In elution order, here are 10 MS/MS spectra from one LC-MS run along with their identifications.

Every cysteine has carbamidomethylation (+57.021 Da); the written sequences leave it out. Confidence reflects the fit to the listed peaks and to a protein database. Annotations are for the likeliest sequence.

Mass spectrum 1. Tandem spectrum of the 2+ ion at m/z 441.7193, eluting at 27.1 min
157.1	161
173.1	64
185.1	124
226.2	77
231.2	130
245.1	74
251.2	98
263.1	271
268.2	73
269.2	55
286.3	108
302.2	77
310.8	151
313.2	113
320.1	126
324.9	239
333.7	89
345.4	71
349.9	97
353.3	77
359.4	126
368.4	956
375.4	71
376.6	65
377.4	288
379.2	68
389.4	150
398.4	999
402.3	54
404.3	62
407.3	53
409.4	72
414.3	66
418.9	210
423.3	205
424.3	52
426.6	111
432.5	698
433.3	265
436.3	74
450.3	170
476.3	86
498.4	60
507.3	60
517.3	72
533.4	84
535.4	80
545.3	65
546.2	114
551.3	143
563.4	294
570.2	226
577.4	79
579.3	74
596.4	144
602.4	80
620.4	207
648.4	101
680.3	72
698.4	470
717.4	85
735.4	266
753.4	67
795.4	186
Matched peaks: 157.1 a2, 185.1 b2, 245.1 y2-H2O, 263.1 y2, 302.2 y3-H2O, 313.2 b3, 320.1 y3, 349.9 y6^2, 368.4 b7^2, 398.4 y7^2, 432.5 precursor-H2O^2, 450.3 b4, 535.4 a5, 545.3 b5-H2O, 563.4 b5, 570.2 y5, 602.4 b6-H2O, 620.4 b6, 680.3 y6-H2O, 698.4 y6, 717.4 b7-H2O, 735.4 b7, 795.4 y7
Interpretation: SPKHLGDE - high
Elemental formula: C37H59N11O14; Mass error: -0.3 ppm; Bond coverage: 7 of 7

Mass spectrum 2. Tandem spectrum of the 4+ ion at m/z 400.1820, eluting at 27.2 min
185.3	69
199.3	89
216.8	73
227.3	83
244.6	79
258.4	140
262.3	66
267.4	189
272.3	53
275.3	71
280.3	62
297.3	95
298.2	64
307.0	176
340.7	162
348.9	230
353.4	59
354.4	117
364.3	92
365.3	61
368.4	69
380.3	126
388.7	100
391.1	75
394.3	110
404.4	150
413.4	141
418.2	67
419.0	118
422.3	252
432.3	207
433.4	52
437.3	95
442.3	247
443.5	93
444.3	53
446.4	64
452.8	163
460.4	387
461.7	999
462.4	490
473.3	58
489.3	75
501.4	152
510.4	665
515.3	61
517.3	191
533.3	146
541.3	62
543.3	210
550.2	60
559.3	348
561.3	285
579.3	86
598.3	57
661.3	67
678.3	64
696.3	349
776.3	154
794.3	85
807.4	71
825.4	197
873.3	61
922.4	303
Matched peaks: 280.3 y4^2, 297.3 b3-H2O, 340.7 y8^3, 348.9 y5^2, 413.4 y6^2, 422.3 y3, 452.8 y7-H2O^2, 461.7 y7^2, 501.4 y8-H2O^2, 510.4 y8^2, 541.3 y4-H2O, 559.3 y4, 579.3 b5, 678.3 y5-H2O, 696.3 y5, 807.4 y6-H2O, 825.4 y6, 922.4 y7
Interpretation: EGKYTPPEHHCDK - high
Elemental formula: C68H100N20O23S; Mass error: -0.1 ppm; Bond coverage: 6 of 12

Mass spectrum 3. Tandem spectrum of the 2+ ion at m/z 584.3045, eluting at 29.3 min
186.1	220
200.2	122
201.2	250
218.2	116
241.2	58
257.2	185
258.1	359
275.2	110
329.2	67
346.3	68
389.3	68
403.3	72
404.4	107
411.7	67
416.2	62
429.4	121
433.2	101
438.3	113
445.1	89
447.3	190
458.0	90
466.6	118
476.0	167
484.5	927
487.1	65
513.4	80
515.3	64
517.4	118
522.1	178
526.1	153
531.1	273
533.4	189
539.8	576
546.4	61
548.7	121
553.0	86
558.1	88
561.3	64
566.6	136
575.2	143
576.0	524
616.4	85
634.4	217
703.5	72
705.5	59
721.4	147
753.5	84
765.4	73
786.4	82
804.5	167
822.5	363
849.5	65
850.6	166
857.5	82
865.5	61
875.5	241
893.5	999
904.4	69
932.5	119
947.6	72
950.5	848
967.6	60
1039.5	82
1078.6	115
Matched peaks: 200.2 y2-H2O, 201.2 y2-NH3, 218.2 y2, 257.2 b2, 258.1 y3-NH3, 275.2 y3, 329.2 y4-NH3, 346.3 y4, 404.4 b3, 447.3 y5, 515.3 b4-H2O, 533.4 b4, 539.8 b10^2, 575.2 precursor-H2O^2, 616.4 b5-H2O, 634.4 b5, 703.5 b6-H2O, 721.4 b6, 804.5 b7-H2O, 822.5 b7, 865.5 a8, 875.5 b8-H2O, 893.5 b8, 932.5 b9-H2O, 950.5 b9, 1039.5 y10, 1078.6 b10
Interpretation: KKFETSTAGQA - high
Elemental formula: C50H82N14O18; Mass error: +1.1 ppm; Bond coverage: 10 of 10

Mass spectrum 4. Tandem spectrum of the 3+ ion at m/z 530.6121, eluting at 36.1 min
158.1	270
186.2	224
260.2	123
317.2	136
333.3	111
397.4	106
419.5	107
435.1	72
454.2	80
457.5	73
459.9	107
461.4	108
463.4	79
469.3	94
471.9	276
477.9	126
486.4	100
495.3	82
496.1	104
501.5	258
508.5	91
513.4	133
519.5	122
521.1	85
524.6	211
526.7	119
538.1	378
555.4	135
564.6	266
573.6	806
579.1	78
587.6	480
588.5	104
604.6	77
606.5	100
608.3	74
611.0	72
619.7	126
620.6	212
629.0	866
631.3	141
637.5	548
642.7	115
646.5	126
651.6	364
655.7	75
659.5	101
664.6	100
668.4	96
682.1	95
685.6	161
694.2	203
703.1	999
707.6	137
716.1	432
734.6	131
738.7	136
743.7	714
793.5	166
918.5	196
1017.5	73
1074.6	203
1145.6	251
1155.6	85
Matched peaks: 158.1 a2, 186.2 b2, 317.2 b3, 333.3 y2, 459.9 y7^2, 461.4 y3, 469.3 y12^3, 501.5 b10^2, 538.1 y9^2, 573.6 y10^2, 620.6 b12-H2O^2, 637.5 y11^2, 703.1 y12^2, 738.7 y13^2, 918.5 y7, 1017.5 y8, 1074.6 y9, 1145.6 y10
Interpretation: NAMQAGVNNTKKWK - high
Elemental formula: C68H112N22O20S; Mass error: +0.0 ppm; Bond coverage: 10 of 13

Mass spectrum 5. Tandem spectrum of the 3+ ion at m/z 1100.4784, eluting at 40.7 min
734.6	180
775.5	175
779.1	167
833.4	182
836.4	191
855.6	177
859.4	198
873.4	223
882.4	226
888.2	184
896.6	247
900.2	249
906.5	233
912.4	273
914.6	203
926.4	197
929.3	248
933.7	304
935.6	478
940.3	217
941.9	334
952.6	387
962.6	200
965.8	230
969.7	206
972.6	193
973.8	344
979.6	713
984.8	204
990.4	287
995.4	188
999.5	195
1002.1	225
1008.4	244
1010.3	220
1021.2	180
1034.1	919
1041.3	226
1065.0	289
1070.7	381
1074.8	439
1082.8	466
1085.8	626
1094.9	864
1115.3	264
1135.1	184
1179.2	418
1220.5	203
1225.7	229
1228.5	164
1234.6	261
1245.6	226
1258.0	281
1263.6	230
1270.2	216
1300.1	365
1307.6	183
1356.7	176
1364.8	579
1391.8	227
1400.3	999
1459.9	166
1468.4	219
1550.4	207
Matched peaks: 933.7 y22^3, 979.6 y23^3, 1034.1 y24^3, 1094.9 precursor-H2O^3, 1115.3 y17^2, 1179.2 y18^2, 1300.1 y20^2, 1364.8 y21^2, 1400.3 y22^2, 1550.4 y24^2
Interpretation: TVYHAEEIQCNGRSFHKTCFHCMACR - fairly high
Elemental formula: C137H207N45O41S5; Mass error: +1.0 ppm; Bond coverage: 7 of 25

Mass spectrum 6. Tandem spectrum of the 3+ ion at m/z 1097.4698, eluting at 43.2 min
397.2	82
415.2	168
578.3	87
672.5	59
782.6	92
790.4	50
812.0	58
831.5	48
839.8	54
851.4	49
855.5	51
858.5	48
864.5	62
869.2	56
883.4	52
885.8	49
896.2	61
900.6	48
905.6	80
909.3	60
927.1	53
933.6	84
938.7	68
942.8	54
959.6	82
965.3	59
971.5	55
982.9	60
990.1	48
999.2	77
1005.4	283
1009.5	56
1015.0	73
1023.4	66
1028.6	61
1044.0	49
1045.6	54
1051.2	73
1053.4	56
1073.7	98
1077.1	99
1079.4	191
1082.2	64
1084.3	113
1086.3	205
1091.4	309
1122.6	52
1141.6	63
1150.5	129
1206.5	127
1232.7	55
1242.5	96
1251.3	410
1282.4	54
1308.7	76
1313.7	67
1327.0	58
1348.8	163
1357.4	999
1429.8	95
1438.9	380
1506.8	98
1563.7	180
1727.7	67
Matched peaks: 397.2 b3-H2O, 415.2 b3, 578.3 b4, 672.5 y12^2, 782.6 y14^2, 790.4 b6, 839.8 y15^2, 855.5 b14-H2O^2, 864.5 b14^2, 933.6 y8, 959.6 y25^3, 1005.4 y26^3, 1091.4 precursor-H2O^3, 1206.5 y11, 1242.5 y22-NH3^2 or y22-H2O^2, 1251.3 y22^2, 1308.7 y23^2, 1357.4 y24^2, 1429.8 y25-H2O^2, 1438.9 y25^2, 1506.8 y13, 1563.7 y14, 1727.7 b14
Interpretation: NYHYPDGYGRPYEDGYHGSEHNYGSLSR - fairly high
Elemental formula: C145H192N42O48; Mass error: +0.0 ppm; Bond coverage: 11 of 27

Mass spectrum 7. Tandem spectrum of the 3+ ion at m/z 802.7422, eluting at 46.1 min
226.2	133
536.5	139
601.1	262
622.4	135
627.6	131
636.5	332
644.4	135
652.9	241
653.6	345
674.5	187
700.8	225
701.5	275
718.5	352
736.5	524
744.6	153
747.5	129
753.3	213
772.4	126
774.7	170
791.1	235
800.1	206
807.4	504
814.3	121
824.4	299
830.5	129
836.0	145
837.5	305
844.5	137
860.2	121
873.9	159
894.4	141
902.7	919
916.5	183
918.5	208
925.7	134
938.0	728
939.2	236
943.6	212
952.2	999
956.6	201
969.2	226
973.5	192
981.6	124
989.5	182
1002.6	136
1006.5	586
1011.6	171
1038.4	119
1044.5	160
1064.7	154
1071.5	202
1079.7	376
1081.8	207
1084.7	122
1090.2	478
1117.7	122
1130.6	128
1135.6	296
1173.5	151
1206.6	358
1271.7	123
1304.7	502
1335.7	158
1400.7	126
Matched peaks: 536.5 b9^2, 601.1 b10^2 or y16^3, 622.4 y5, 627.6 b11-H2O^2, 636.5 b11^2, 700.8 b12^2, 736.5 b13^2 or y6, 807.4 y7, 836.0 b15^2, 918.5 y8-NH3, 989.5 y9-NH3, 1006.5 y9, 1071.5 b9, 1090.2 y19^2, 1130.6 b20^2, 1135.6 y10, 1206.6 y11, 1271.7 b11, 1335.7 y12, 1400.7 b12
Interpretation: VKSYKHQAEEAEAQANQYLAK - high
Elemental formula: C105H164N30O35; Mass error: +3.0 ppm; Bond coverage: 9 of 20

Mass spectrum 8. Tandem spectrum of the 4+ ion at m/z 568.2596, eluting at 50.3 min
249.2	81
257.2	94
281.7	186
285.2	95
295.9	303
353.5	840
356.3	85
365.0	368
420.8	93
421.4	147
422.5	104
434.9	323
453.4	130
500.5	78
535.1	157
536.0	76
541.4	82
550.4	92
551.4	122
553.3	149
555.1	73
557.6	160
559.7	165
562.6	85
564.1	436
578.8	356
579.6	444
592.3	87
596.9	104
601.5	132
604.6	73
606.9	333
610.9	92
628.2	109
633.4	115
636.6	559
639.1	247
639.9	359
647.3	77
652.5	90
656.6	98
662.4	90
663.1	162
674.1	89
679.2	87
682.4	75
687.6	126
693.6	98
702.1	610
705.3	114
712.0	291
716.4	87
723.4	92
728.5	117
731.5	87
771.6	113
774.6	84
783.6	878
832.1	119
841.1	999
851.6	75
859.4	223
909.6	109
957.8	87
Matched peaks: 285.2 b2, 295.9 b5^2, 353.5 b6^2, 365.0 y5^2, 434.9 b7^2, 453.4 b4, 500.5 b8^2, 564.1 precursor-H2O^4, 578.8 y9^2, 601.5 b10^2, 606.9 y14^3, 636.6 y10^2, 647.3 b16^3, 702.1 y11^2, 705.3 b6, 712.0 y17^3, 728.5 y5, 783.6 y12^2, 841.1 y13^2, 909.6 y14^2
Interpretation: HFAPHDYMDSPEDIFHRR - high
Elemental formula: C101H140N30O29S; Mass error: -1.3 ppm; Bond coverage: 11 of 17

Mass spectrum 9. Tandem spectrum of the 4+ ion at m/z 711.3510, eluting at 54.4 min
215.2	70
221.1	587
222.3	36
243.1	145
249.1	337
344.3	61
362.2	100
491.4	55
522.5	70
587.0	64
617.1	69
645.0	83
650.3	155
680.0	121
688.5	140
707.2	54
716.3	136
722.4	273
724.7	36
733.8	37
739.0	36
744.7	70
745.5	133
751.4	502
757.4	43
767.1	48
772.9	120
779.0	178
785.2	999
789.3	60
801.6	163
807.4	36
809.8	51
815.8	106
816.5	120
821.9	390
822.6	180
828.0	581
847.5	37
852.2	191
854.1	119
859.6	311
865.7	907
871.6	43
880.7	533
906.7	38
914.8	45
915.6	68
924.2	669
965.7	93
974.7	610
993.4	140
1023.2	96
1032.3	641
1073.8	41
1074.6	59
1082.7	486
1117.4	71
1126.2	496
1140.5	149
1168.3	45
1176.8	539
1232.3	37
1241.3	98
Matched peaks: 221.1 a2, 249.1 b2, 344.3 b3-H2O, 362.2 b3, 491.4 b4, 522.5 y9^2, 587.0 y10^2, 650.3 y17^3, 680.0 y11^2, 688.5 y18^3, 722.4 y19^3, 733.8 b14-H2O^2, 744.7 y12^2, 751.4 y20^3, 785.2 y21^3, 801.6 y13^2, 828.0 y22^3, 852.2 y14^2, 865.7 y23^3, 871.6 y15-H2O^2, 880.7 y15^2, 915.6 y8, 924.2 y16^2, 965.7 y17-H2O^2, 974.7 y17^2, 1023.2 y18-H2O^2, 1032.3 y18^2, 1082.7 y19^2, 1126.2 y20^2, 1140.5 b11, 1176.8 y21^2, 1232.3 y22-H2O^2, 1241.3 y22^2
Interpretation: TFLETSTDTSGTNEWEKRLSTSPVR - high
Elemental formula: C121H192N34O45; Mass error: -1.1 ppm; Bond coverage: 16 of 24

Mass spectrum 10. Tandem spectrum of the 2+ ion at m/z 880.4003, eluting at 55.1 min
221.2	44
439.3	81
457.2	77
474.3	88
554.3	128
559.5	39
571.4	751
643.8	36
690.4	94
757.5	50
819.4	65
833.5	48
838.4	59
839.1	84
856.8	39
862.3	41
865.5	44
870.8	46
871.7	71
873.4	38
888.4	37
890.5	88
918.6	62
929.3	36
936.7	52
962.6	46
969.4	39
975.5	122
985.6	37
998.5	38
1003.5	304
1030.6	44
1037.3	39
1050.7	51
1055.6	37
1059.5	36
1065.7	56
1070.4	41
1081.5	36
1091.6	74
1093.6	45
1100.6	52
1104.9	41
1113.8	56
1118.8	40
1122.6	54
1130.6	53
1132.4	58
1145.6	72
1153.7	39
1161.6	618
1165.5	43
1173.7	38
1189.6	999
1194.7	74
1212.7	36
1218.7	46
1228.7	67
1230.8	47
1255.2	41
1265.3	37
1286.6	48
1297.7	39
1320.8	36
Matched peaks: 457.2 y4-NH3, 474.3 y4, 554.3 y5-NH3, 571.4 y5, 690.4 b6, 757.5 y6, 819.4 b7, 873.4 b8-NH3, 890.5 b8, 975.5 a9, 985.6 b9-H2O, 1003.5 b9, 1189.6 b10, 1286.6 b11
Interpretation: FRAEADEALWPPEDN - fairly high
Elemental formula: C78H110N20O27; Mass error: +0.6 ppm; Bond coverage: 6 of 14

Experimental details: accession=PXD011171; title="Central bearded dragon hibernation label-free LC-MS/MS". The biological material was derived from Pogona vitticeps. Cleaved with trypsin. Data acquired on Orbitrap Fusion Lumos. Fragment masses are of low resolution, good to about 0.5 m/z.